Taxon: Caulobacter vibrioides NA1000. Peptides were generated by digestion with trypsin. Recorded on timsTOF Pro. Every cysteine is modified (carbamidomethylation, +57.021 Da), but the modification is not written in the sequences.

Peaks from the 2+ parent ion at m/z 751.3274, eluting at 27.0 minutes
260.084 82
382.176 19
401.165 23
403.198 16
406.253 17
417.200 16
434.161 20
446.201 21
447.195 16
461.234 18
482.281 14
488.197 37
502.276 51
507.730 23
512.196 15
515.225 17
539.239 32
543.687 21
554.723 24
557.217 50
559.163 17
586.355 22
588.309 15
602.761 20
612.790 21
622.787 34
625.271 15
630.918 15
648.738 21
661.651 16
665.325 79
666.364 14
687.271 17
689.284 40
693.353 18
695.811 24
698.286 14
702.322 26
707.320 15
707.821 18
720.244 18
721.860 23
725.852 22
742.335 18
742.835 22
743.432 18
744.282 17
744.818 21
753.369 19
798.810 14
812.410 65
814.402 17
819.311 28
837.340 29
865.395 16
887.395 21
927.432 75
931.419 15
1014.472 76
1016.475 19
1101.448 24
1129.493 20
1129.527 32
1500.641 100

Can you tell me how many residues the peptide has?
Residues: 13.

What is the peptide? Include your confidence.
SGDLDSN(+0.98)FYVNNR
Certainty: secure, 99%
Other contenders: none close

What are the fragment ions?
260.084 (b3), 401.165 (internal GDLD), 403.198 (y3), 488.197 (b5), 502.276 (y4), 507.730 (y8 2+), 557.217 (b6-H2O), 612.790 (y10-H2O 2+), 665.325 (y5), 707.821 (y12 2+), 742.335 (precursor-H2O 2+), 742.835 (precursor-H2O 2+ isotope), 812.410 (y6), 819.311 (b8-H2O), 837.340 (b8), 927.432 (y7), 1014.472 (y8), 1129.493 (y9)

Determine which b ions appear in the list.
b3, b5 and b8.

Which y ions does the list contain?
y3, y4, y5, y6, y7, y8, y9 and y12.